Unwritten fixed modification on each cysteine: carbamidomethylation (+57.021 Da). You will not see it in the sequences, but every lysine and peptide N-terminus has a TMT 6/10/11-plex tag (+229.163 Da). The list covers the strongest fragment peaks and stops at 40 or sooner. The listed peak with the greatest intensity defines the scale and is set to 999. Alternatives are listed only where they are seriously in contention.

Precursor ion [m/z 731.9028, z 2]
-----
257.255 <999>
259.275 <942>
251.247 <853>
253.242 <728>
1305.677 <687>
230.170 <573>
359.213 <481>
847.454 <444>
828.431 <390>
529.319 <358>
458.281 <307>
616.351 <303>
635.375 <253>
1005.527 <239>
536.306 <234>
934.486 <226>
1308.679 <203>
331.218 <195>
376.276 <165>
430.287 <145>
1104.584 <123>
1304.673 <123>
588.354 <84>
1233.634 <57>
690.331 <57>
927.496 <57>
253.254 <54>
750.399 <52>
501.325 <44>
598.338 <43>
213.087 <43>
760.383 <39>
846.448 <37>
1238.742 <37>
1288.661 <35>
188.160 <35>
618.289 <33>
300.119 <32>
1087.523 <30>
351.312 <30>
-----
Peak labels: y1 +K = 376.276, y2 +C = 536.306, y3 +V = 635.375, y4 +D = 750.399, y5 +P = 847.454, y6 +S = 934.486, y7 +A = 1005.527, y8 +V = 1104.584, b1 +E = 359.213, b2 +V = 458.281, b3 +A = 529.319, b4 +S = 616.351, b6 +PD = 828.431, b7 +V = 927.496, b8 +C = 1087.523, b4-H2O = 598.338, a1 = 331.218, a2 = 430.287, a3 = 501.325, a4 = 588.354, int PD = 213.087, int SPD = 300.119, cleaved tag = 230.170
Candidate: EVASPDVCK (very high, 99%)
Mods: only the fixed ones | Elemental formula: C57[13C]8H109N13[15N]2O20S | Theoretical neutral mass: 1461.7903 Da | Precursor mass error: +0.5 ppm | Intensity explained: 49% | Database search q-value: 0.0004 | Measured neutral mass: 1461.791 Da

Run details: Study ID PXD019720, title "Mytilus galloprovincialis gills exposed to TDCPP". Species: Mytilus galloprovincialis. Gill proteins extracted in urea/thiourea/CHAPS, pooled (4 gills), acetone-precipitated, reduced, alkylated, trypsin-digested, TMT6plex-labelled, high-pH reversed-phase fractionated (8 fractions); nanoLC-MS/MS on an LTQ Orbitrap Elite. Conditions of this sample: run type: fraction series; material: gills; mixed conditions: control, solvent control (acetone) and TDCPP 10 µg/L at 7 and 28 days; extract: high pH reversed-phase peptide fraction; fraction: fraction 3. Digestion: trypsin. Spectrometer: LTQ Orbitrap Elite.